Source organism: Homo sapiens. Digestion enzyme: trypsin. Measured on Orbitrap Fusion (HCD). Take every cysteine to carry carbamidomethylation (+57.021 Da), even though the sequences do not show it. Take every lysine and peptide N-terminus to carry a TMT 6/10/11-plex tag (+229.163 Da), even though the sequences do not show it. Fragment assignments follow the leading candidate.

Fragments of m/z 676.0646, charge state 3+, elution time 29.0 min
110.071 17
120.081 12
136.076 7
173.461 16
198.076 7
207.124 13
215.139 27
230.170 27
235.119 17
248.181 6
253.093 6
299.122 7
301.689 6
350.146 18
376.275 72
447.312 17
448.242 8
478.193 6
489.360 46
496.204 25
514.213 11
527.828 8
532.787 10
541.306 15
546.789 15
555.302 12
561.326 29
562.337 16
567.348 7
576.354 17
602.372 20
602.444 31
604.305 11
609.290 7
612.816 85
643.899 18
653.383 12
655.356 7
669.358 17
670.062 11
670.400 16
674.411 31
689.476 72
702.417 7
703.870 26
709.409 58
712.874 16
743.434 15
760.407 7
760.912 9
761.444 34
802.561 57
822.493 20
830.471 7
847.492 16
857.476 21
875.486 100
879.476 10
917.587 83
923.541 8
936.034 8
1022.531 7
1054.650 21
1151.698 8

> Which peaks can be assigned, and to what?
  110.071 immonium H
  207.124 internal PH-28
  230.170 intact tag
  235.119 internal PH
  253.093 internal HD
  350.146 internal PHD
  376.275 y1
  448.242 b2
  489.360 y2
  527.828 y7(2+)
  546.789 b8-17(2+)
  555.302 b8(2+)
  561.326 b3
  567.348 y8-18(2+)
  576.354 y8(2+)
  602.444 y3
  604.305 b9-17(2+)
  612.816 b9(2+)
  669.358 b10(2+)
  670.062 precursor-18(3+)
  670.400 precursor-18(3+) M+1
  674.411 b4
  689.476 y4
  703.870 b11-18(2+)
  712.874 b11(2+)
  743.434 b5-18
  760.407 b12-18(2+)
  760.912 b12-18(2+) M+1
  761.444 b5
  802.561 y5
  847.492 a6
  857.476 b6-18
  875.486 b6
  917.587 y6
  1054.650 y7
  1151.698 y8

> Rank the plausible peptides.
1) SMLLSNPHDLSLLK: 0.99

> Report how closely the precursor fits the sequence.
Taking 676.0639 as the calculated m/z, the error equals +1.1 ppm.